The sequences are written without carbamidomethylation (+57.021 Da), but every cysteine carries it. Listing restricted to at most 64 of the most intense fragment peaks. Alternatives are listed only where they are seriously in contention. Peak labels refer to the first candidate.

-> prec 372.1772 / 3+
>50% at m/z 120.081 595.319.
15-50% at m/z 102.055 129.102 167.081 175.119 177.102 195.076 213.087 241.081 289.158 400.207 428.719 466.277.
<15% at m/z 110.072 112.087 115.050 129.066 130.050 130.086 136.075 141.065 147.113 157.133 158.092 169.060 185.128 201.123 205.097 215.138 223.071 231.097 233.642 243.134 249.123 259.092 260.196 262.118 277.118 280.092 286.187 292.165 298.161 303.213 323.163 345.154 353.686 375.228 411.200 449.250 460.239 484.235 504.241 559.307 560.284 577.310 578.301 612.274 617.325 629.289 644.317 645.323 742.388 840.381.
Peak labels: y1+ = 175.119 | y2+ = 303.213 | y3+ = 466.277 | y3++ = 233.642 | y4+ = 595.319 | y4++ = 298.161 | y5+ = 742.388 | y6++ = 400.207 | y7++ = 428.719 | b2+ = 259.092 | y1-NH3+ = 158.092 | y2-NH3+ = 286.187 | y3-NH3+ = 449.250 | y4-H2O+ = 577.310 | y4-H2O++ = 289.158 | y8-H2O++ = 484.235 | b2-H2O+ = 241.081 | a1+ = 102.055 | a2+ = 231.097 | GG internal = 115.050 | GF-CO internal = 177.102 | GF internal = 205.097 | FE-CO internal = 249.123 | GGF internal = 262.118 | FE internal = 277.118 | YK internal = 292.165 | imm. R-NH3 = 112.087 | imm. F = 120.081 | imm. Y = 136.075
Proposed peptide: EEGGFEYKR
Estimated confidence: 0.99
Next best: nothing close
PTMs: none; Precursor error: +0.6 ppm; Intensity explained: 70%; Bond coverage: 7 of 8; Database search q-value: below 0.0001; Organism: Homo sapiens

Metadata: Origin (species): Homo sapiens. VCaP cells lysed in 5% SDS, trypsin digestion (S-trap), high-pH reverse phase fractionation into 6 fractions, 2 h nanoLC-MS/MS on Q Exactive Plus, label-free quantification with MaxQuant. Conditions of this sample: strain: VCaP; material: prostate cancer cell line. Peptides were produced with trypsin as the protease. Fragmentation: HCD; instrument: Q Exactive Plus.